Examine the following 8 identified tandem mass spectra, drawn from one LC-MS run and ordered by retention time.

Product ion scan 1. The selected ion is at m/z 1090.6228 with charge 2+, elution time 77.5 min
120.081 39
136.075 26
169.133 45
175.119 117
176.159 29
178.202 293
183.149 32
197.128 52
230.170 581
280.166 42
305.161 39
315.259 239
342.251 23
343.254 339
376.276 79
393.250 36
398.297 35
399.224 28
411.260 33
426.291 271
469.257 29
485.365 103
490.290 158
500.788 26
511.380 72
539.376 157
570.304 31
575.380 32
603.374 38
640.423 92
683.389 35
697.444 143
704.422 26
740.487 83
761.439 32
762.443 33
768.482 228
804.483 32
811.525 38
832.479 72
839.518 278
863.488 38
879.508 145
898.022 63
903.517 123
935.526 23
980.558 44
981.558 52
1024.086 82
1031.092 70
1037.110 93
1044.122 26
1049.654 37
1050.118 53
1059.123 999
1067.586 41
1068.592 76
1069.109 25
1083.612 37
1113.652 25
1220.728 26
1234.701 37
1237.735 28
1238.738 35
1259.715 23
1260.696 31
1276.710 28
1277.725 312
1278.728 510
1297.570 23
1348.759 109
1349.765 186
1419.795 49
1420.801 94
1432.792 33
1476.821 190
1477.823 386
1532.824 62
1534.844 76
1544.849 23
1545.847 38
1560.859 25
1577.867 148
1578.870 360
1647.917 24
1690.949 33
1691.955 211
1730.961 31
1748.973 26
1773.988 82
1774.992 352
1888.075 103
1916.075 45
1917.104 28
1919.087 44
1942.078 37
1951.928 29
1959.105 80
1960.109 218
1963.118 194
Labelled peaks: 230.17 [cleaved tag]; 343.25 [b1]; 1277.73 [y11]; 839.52 [b7-CH4SO]; 426.29 [b2-CH4SO]; 315.26 [a1]; 768.48 [b6-CH4SO]; 1476.82 [y14]; 490.29 [b2]; 539.38 [b3-CH4SO]; 1577.87 [y15]; 879.51 [y7]; 697.44 [b5-CH4SO]; 903.52 [b7]; 175.12 [y1]; 1348.76 [y12]; 640.42 [b4-CH4SO]; 1773.99 [y17-CH4SO]; 832.48 [b6]; 981.56 [y8 isotope]; 1419.80 [y13]; 980.56 [y8]; 1067.59 [y9]; 305.16 [y2-NH3]; 120.08 [imm. F]; 603.37 [b3]; 1049.65 [b9-CH4SO]; 1238.74 [b11-CH4SO isotope]; 683.39 [y5]; 411.26 [internal-TPVL]; 1690.95 [y16]; 575.38 [a3]; 804.48 [a6]; 761.44 [b5]; 1260.70 [y11-NH3]; 570.30 [y4]; 469.26 [y3]; 399.22 [internal-PIST]; 1237.74 [b11-CH4SO]; 704.42 [b4]; 1113.65 [b9]; 1259.72 [y11-H2O]
Peptide call: (tmt)-LM(ox)ITGAAPISTPVLTFFR - 0.99
Modified residues: a TMT 6/10/11-plex tag on the N-terminus and oxidation on M2; Bond coverage: 14 of 17; From protein: Long-chain-fatty-acid--CoA ligase 5 (Acsl5, Q8JZR0); Measured neutral mass: 2179.231 Da

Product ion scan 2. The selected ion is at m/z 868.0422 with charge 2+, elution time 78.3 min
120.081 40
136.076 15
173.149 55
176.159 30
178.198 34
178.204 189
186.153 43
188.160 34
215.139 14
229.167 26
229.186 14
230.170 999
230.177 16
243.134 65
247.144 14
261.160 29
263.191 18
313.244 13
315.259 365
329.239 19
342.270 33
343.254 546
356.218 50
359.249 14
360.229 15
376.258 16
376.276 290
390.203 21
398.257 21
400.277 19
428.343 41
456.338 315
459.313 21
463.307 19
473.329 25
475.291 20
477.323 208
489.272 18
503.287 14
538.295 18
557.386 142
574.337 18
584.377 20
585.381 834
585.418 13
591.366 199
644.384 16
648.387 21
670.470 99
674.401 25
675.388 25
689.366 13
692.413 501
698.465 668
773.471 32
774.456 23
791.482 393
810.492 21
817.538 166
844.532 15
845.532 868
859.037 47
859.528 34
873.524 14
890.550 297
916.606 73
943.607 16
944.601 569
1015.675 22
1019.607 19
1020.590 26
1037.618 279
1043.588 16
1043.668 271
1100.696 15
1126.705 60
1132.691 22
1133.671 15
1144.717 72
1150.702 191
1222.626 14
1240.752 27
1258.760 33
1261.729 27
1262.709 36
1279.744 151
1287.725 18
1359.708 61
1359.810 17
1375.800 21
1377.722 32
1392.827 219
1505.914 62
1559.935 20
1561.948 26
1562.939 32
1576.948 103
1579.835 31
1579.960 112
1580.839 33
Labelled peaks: 230.17 [cleaved tag]; 845.53 [b5]; 585.38 [b3]; 698.47 [b4]; 944.60 [b6]; 343.25 [b1]; 692.41 [y4]; 791.48 [y5]; 315.26 [a1]; 456.34 [b2]; 890.55 [y6]; 376.28 [y1]; 1037.62 [y7]; 1043.67 [b7]; 1392.83 [y10]; 477.32 [y2]; 591.37 [y3]; 1150.70 [y8]; 817.54 [a5]; 1279.74 [y9]; 557.39 [a3]; 670.47 [a4]; 916.61 [a6]; 1144.72 [b8]; 243.13 [internal-LE]; 1126.71 [b8-H2O]; 356.22 [internal-LEL]; 859.04 [precursor-H2O++]; 428.34 [a2]; 120.08 [imm. F]; 1262.71 [y9-NH3]; 859.53 [precursor-NH3++]; 1258.76 [b9]; 773.47 [y5-H2O]; 261.16 [internal-LF]; 1240.75 [b9-H2O]; 1261.73 [y9-H2O]; 1020.59 [y7-NH3]; 674.40 [y4-H2O]; 675.39 [y4-NH3]; 774.46 [y5-NH3]; 1132.69 [y8-H2O]; 1015.68 [a7]; 390.20 [internal-ELF]; 459.31 [y2-H2O]; 1375.80 [y10-NH3]; 1019.61 [y7-H2O]; 489.27 [internal-ELFV]; 574.34 [y3-NH3]; 1359.81 [b10]; 1133.67 [y8-NH3]; 360.23 [internal-LFV]; 503.29 [internal-LELF]; 359.25 [y1-NH3]; 247.14 [internal-FV]; 873.52 [y6-NH3]; 215.14 [internal-LE-CO]
Peptide call: (tmt)-ILELFVVTNTK(tmt) - 0.99
Modified residues: a TMT 6/10/11-plex tag on the N-terminus and a TMT 6/10/11-plex tag on K11; Bond coverage: 10 of 10; From protein: Aldehyde oxidase 3 (Aox3, G3X982); Measured neutral mass: 1734.070 Da

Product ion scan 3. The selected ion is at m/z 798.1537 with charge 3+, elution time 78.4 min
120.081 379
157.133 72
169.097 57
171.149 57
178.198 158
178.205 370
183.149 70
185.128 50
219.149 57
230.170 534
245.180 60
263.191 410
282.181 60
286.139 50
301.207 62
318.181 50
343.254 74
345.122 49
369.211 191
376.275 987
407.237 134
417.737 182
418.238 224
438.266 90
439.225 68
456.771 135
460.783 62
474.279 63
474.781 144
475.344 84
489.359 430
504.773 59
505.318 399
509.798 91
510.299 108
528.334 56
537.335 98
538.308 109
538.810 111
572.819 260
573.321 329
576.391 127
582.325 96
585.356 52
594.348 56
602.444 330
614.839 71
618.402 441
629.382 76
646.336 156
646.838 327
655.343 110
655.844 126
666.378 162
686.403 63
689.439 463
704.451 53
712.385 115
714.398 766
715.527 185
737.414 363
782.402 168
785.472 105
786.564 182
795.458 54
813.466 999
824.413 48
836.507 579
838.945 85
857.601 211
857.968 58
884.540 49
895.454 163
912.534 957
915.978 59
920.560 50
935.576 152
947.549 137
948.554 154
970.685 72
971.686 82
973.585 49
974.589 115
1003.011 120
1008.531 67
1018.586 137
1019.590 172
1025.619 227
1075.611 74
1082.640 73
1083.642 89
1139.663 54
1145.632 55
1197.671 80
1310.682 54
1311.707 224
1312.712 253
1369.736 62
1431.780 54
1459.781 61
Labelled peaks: 376.28 [y1]; 230.17 [cleaved tag]; 489.36 [y2]; 737.41 [b5]; 602.44 [y3]; 573.32 [b10-H2O++ isotope]; 572.82 [b10-H2O++]; 857.60 [y6]; 369.21 [b5++]; 715.53 [y4]; 786.56 [y5]; 417.74 [b6++]; 1019.59 [b8 isotope]; 666.38 [b4]; 646.34 [b11-H2O++]; 948.55 [b7 isotope]; 947.55 [b7]; 1018.59 [b8]; 655.84 [b11++ isotope]; 538.81 [b9++ isotope]; 655.34 [b11++]; 538.31 [b9++]; 510.30 [b8++ isotope]; 537.34 [b3]; 509.80 [b8++]; 438.27 [b2]; 971.69 [y7 isotope]; 1075.61 [b9]; 970.69 [y7]; 474.28 [b7++]; 301.21 [b1]; 245.18 [y2++]; 282.18 [internal-API]
Peptide call: (tmt)-AHVEAPIAGSM(ox)ILAAILLK(tmt) - 0.99
Modified residues: a TMT 6/10/11-plex tag on the N-terminus, oxidation on M11 and a TMT 6/10/11-plex tag on K19; Bond coverage: 17 of 18; Measured neutral mass: 2391.439 Da
Likely co-fragmented peptide: (tmt)-LNAGEVVIGDGGFVFALEK(tmt), 3+, precursor 798.45. Ions: 505.32 [y2]; 528.33 [b3]; 585.36 [b4]; 618.40 [y3]; 689.44 [y4]; 714.40 [b5]; 813.47 [b6]; 836.51 [y5]; 912.53 [b7]; 935.58 [y6]; 1025.62 [b8]; 1082.64 [b9]; 1139.66 [y8]; 1197.67 [b10]; 1311.71 [b12]

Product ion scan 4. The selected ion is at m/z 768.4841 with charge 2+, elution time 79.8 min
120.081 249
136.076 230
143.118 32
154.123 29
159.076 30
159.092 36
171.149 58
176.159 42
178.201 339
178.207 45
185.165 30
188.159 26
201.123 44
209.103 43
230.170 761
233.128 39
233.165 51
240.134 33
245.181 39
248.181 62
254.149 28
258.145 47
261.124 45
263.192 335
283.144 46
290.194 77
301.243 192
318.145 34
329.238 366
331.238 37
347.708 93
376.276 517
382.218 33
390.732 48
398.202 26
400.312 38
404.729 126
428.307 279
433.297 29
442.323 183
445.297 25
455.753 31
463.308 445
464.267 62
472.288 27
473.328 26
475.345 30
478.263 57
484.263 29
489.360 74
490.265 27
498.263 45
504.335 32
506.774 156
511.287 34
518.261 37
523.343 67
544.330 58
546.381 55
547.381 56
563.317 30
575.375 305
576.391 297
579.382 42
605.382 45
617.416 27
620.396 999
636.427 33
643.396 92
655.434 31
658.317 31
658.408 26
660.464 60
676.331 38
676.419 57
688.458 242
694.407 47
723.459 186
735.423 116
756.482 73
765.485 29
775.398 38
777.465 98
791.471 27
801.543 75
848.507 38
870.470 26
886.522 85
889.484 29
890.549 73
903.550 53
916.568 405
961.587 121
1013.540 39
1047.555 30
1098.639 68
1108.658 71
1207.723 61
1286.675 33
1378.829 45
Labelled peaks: 620.40 [y3]; 230.17 [cleaved tag]; 376.28 [y1]; 916.57 [b6]; 329.24 [b1]; 575.38 [b3]; 428.31 [b2]; 120.08 [imm. F]; 688.46 [b4]; 301.24 [a1]; 961.59 [y6]; 735.42 [y4]; 801.54 [b5]; 1108.66 [y7]; 523.34 [y2]; 1207.72 [y8]; 660.46 [a4]; 547.38 [a3]; 848.51 [y5]; 400.31 [a2]; 472.29 [y6-H2O++]
Peptide call: (tmt)-VVFLIDPFK(tmt) - 0.99
Modified residues: a TMT 6/10/11-plex tag on the N-terminus and a TMT 6/10/11-plex tag on K9; Bond coverage: 8 of 8; From protein: Steroid 17-alpha-hydroxylase/17,20 lyase (Cyp17a1, P27786); Measured neutral mass: 1534.954 Da

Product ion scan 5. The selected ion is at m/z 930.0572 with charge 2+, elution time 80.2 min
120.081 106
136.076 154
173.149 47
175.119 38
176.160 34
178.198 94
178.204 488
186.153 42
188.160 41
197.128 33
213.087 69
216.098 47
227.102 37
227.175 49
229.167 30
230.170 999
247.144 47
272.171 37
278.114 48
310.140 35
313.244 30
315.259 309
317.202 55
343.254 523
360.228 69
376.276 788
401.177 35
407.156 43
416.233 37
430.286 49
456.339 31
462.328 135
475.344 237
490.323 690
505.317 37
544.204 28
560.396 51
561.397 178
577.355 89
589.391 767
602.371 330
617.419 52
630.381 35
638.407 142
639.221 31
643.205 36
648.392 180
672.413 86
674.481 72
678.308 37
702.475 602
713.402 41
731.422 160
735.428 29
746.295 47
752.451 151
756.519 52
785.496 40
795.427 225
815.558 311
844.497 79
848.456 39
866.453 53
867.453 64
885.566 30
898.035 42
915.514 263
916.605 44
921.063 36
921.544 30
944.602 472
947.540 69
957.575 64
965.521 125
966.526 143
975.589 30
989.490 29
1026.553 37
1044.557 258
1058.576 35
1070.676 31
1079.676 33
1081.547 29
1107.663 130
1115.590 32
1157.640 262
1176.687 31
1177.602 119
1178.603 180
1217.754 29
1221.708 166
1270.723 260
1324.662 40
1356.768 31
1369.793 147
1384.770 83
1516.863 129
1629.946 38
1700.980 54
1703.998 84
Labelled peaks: 230.17 [cleaved tag]; 376.28 [y1]; 589.39 [b3]; 490.32 [b2]; 702.48 [b4]; 343.25 [b1]; 944.60 [b6]; 815.56 [b5]; 315.26 [a1]; 915.51 [y5]; 1157.64 [y7]; 1270.72 [y8]; 1044.56 [y6]; 475.34 [y2]; 561.40 [a3]; 1221.71 [b8]; 136.08 [imm. Y]; 752.45 [y4]; 1369.79 [y9]; 638.41 [y3]; 462.33 [a2]; 1107.66 [b7]; 1516.86 [y10]; 120.08 [imm. F]; 1384.77 [b9]; 674.48 [a4]; 360.23 [internal-FVL]; 227.18 [internal-LL]; 278.11 [internal-YN]; 247.14 [internal-FV]; 916.61 [a6]; 407.16 [internal-EYN]; 1026.55 [y6-H2O]; 1079.68 [a7]; 1356.77 [a9]; 921.54 [precursor-NH3++]; 735.43 [y4-NH3]
Peptide call: (tmt)-LFVLLEYNYVK(tmt) - 0.99
Modified residues: a TMT 6/10/11-plex tag on the N-terminus and a TMT 6/10/11-plex tag on K11; Bond coverage: 10 of 10; From protein: Dipeptidyl peptidase 4 (Dpp4, P28843); Measured neutral mass: 1858.100 Da

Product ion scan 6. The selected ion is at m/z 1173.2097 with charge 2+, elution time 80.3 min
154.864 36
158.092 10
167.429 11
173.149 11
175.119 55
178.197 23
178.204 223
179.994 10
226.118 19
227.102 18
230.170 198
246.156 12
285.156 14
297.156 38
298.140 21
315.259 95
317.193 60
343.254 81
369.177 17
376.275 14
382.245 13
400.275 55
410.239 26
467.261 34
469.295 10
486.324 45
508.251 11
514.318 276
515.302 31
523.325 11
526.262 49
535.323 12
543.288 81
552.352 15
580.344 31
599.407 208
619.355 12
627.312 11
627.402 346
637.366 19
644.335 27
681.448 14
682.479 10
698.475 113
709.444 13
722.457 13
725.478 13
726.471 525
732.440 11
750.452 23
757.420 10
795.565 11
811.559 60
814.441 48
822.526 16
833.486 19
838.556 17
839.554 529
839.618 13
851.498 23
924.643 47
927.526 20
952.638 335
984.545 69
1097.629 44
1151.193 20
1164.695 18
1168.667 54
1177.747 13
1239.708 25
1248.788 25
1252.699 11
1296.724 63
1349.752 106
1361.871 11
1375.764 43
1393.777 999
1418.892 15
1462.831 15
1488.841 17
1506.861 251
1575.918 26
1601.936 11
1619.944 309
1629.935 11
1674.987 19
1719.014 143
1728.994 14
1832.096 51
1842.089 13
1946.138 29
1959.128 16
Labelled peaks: 1393.78 [y15]; 839.55 [b6]; 726.47 [b5]; 627.40 [b4]; 952.64 [b7]; 1619.94 [y17]; 514.32 [b3]; 1506.86 [y16]; 599.41 [a4]; 230.17 [cleaved tag]; 1719.01 [y18]; 698.48 [a5]; 315.26 [a1]; 343.25 [b1]; 543.29 [y5]; 984.55 [y10]; 1296.72 [y14]; 811.56 [a6]; 317.19 [y3]; 400.28 [b2]; 175.12 [y1]; 1168.67 [y12]; 1832.10 [y19]; 526.26 [y5-NH3]; 814.44 [y8]; 924.64 [a7]; 486.32 [a3]; 1097.63 [y11]; 1375.76 [y15-H2O]; 297.16 [internal-PGAA]; 467.26 [internal-PGAALG]; 1946.14 [y20]; 644.34 [y6]; 410.24 [internal-PGAAL]; 1248.79 [b11]; 1239.71 [y13]; 851.50 [y18-NH3++]; 298.14 [internal-PEA]; 927.53 [y9]; 226.12 [internal-PGA]; 1164.70 [precursor-NH3++]; 227.10 [internal-PE]; 1488.84 [y16-H2O]; 369.18 [internal-PEAA]; 822.53 [b6-NH3]; 1418.89 [b13]; 285.16 [internal-GNL]; 1177.75 [b10]; 709.44 [b5-NH3]; 246.16 [y2]; 627.31 [y6-NH3]; 1601.94 [y17-H2O]; 1361.87 [b12]; 158.09 [y1-NH3]; 757.42 [y7]
Peptide call: (tmt)-IGNLVLLPGAALGIGLTPEAAR - 0.99
Modified residues: a TMT 6/10/11-plex tag on the N-terminus; Bond coverage: 20 of 21; From protein: FGGY carbohydrate kinase domain-containing protein (Fggy, A2AJL3); Measured neutral mass: 2344.405 Da

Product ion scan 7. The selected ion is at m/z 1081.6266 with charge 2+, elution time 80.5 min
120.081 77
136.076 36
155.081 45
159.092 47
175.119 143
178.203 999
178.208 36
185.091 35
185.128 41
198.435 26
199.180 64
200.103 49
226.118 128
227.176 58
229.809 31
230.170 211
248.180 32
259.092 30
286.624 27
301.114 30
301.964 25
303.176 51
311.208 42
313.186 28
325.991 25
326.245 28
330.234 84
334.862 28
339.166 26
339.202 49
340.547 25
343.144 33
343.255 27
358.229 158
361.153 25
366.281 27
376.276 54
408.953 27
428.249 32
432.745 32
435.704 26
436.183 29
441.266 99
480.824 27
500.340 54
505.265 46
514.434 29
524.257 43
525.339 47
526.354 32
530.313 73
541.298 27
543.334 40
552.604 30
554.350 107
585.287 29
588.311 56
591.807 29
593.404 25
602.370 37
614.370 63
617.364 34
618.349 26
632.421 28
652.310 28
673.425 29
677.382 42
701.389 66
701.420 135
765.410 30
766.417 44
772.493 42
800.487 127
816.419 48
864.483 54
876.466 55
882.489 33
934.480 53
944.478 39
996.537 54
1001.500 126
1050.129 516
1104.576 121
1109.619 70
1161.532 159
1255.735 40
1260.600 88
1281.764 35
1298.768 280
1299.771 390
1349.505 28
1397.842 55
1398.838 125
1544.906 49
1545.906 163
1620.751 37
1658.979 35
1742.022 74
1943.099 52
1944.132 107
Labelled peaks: 1299.77 [y12 isotope]; 1298.77 [y12]; 230.17 [cleaved tag]; 1545.91 [b12]; 358.23 [b1]; 175.12 [y1]; 701.42 [b4-CH4SO]; 800.49 [b5-CH4SO]; 554.35 [b3-CH4SO]; 441.27 [b2-CH4SO]; 330.23 [a1]; 120.08 [imm. F]; 1397.84 [y13]; 864.48 [b5]; 1544.91 [y14]; 505.27 [b2]; 617.36 [y5]; 765.41 [b4]; 618.35 [b3]
Peptide call: (tmt)-QM(ox)IFVPSSIALLTVLER - 0.90
Modified residues: a TMT 6/10/11-plex tag on the N-terminus and oxidation on M2; Bond coverage: 7 of 16; From protein: Estradiol 17-beta-dehydrogenase 11 (Hsd17b11, Q9EQ06); Measured neutral mass: 2161.239 Da

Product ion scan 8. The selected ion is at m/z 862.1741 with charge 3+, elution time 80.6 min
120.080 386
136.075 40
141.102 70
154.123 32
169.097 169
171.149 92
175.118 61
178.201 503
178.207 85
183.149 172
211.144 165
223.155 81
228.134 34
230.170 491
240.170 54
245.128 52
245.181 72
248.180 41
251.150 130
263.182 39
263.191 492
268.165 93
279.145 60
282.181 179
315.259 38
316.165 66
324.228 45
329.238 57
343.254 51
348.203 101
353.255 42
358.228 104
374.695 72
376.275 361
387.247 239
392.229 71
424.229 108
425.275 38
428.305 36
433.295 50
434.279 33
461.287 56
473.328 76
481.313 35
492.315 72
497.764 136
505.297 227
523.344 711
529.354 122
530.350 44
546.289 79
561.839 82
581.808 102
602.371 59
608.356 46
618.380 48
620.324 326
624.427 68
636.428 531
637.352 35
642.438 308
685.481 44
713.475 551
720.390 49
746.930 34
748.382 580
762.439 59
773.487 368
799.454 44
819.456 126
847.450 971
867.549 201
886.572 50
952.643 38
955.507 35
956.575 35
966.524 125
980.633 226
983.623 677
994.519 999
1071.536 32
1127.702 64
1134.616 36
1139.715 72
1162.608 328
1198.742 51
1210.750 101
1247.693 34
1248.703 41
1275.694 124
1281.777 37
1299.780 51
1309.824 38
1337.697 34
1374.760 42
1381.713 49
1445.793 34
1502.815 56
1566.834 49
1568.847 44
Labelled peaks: 994.52 [b6]; 847.45 [b5]; 523.34 [y2]; 983.62 [y6]; 748.38 [b4]; 636.43 [y3]; 230.17 [cleaved tag]; 120.08 [imm. F]; 773.49 [y4]; 376.28 [y1]; 1162.61 [b8]; 620.32 [b3]; 387.25 [y4++]; 505.30 [b2]; 282.18 [internal-PAL]; 183.15 [internal-PI-CO]; 169.10 [internal-PA]; 211.14 [internal-PI]; 251.15 [internal-IH]; 819.46 [a5]; 966.52 [b16-NH3++]; 1275.69 [b9]; 358.23 [b1]; 1210.75 [y9]; 348.20 [internal-PIH]; 223.16 [internal-IH-CO]; 1139.72 [y8]; 492.32 [y6++]; 141.10 [internal-PA-CO]; 316.17 [internal-FPA]; 461.29 [internal-PIHL]; 1502.82 [b12]; 245.13 [internal-FP]; 886.57 [y5]; 720.39 [a4]; 608.36 [internal-PIHLF]; 1374.76 [b10]; 1248.70 [a9 isotope]; 1309.82 [y10]; 1134.62 [a8]; 228.13 [internal-QV]; 1445.79 [b11]; 1247.69 [a9]
Peptide call: (tmt)-QFDQVFPALVAGVPIHLFK(tmt) - 0.99
Modified residues: a TMT 6/10/11-plex tag on the N-terminus and a TMT 6/10/11-plex tag on K19; Bond coverage: 17 of 18; From protein: Cytochrome P450 7A1 (Cyp7a1, Q64505); Measured neutral mass: 2583.500 Da

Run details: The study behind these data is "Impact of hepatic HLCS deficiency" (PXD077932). The sample is from Mus musculus. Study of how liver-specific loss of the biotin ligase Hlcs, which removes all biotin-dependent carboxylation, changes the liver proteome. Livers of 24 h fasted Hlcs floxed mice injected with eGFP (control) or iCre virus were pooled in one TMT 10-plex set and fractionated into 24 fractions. The sample: run type: fraction series; material: liver; genotype: Hlcs floxed; time: 24 h fasted; tmt mix: eGFP-injected control and iCre-injected Hlcs liver knockout; fraction: 24. The digesting enzyme was trypsin. MS2 spectra: HCD, acquired on Orbitrap Fusion Lumos.